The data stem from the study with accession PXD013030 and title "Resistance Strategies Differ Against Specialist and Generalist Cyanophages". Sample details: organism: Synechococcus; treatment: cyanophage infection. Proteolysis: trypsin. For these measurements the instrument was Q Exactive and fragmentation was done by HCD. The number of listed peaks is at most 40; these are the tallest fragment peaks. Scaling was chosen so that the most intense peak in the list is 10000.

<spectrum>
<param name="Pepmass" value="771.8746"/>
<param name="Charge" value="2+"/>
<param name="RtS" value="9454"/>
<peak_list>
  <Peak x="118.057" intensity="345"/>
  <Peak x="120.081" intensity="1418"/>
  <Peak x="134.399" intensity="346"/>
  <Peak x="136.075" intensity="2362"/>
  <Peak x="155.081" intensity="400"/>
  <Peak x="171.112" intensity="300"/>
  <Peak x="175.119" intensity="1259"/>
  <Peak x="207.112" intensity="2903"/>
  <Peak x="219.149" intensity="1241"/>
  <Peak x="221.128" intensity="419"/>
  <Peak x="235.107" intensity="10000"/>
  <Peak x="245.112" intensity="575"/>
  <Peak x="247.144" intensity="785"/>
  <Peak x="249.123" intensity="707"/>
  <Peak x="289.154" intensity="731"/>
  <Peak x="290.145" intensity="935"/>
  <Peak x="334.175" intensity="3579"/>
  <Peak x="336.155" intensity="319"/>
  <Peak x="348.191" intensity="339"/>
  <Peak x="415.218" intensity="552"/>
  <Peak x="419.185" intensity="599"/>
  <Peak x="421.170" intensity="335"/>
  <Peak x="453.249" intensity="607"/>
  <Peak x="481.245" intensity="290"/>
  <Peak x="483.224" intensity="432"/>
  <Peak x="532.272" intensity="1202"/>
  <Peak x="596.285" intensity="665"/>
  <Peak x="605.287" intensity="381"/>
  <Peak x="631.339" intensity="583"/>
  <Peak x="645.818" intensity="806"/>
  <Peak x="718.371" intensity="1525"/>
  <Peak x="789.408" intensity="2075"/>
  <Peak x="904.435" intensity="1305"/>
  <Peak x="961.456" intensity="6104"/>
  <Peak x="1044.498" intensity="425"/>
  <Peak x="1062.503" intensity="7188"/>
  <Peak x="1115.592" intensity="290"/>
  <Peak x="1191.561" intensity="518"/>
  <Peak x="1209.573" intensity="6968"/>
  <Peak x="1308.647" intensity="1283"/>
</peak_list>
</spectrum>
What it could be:
1. YAVFTGDASILDDR (secure)
Modified residues: none
Formula: C68H103N17O24
Calculated mass: 1541.7362 Da
Precursor mass error: -1.0 ppm
Precursor neutral mass: 1541.735 Da
Order not shown by the fragments: Y1-A2, I10-D12
Annotation:
* 120.08 = imm. F
* 136.08 = imm. Y
* 171.11 = internal-AV
* 175.12 = y1
* 207.11 = a2
* 219.15 = internal-VF-CO
* 221.13 = internal-FT-CO
* 235.11 = b2
* 247.14 = internal-VF
* 249.12 = internal-FT
* 290.15 = y2
* 334.18 = b3
* 348.19 = internal-VFT
* 421.17 = internal-FTGD
* 453.25 = a4
* 481.25 = b4
* 596.29 = y11-H2O++
* 605.29 = y11++
* 631.34 = y5
* 645.82 = y12-H2O++
* 718.37 = y6
* 789.41 = y7
* 904.44 = y8
* 961.46 = y9
* 1044.50 = y10-H2O
* 1062.50 = y10
* 1191.56 = y11-H2O
* 1209.57 = y11
* 1308.65 = y12